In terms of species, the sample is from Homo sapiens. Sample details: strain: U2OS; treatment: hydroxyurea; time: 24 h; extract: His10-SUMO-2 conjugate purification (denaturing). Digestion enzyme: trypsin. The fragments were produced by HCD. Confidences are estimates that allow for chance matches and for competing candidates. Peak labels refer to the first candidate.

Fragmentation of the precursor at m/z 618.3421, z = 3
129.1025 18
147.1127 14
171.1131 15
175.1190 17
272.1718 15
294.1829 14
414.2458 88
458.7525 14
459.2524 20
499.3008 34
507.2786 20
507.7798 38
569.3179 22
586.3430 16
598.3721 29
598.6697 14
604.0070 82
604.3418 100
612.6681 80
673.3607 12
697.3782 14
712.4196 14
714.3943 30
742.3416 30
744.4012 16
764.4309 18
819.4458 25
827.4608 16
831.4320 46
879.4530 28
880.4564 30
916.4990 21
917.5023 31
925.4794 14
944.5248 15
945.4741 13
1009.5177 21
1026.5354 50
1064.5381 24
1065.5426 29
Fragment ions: 175.1190 is y(1)+, 272.1718 is y(2)+, 586.3430 is y(5)+, 714.3943 is y(6)+, 414.2458 is y(7)++, 507.2786 is y(9)++, 827.4608 is y(15)++, 499.3008 is b(4)+, 598.3721 is b(5)+, 712.4196 is b(6)+, 1026.5354 is b(9)+, 569.3179 is y(5)-NH3+, 697.3782 is y(6)-NH3+, 925.4794 is y(8)-NH3+, 1009.5177 is b(9)-NH3+, 831.4320 is b(15)-NH3++, 612.6681 is p-NH3+++
Candidate peptides:
1. [Carbamyl]-RSVLVNQADLQSARPR (very high)
Modified residues: carbamylation on the N-terminus
Chemical formula: C76H133N29O25
Monoisotopic mass: 1852.0027 Da
Matched intensity: 46%
Protein: Protein naked cuticle homolog 1 (NKD1, Q969G9)
Location: 196-211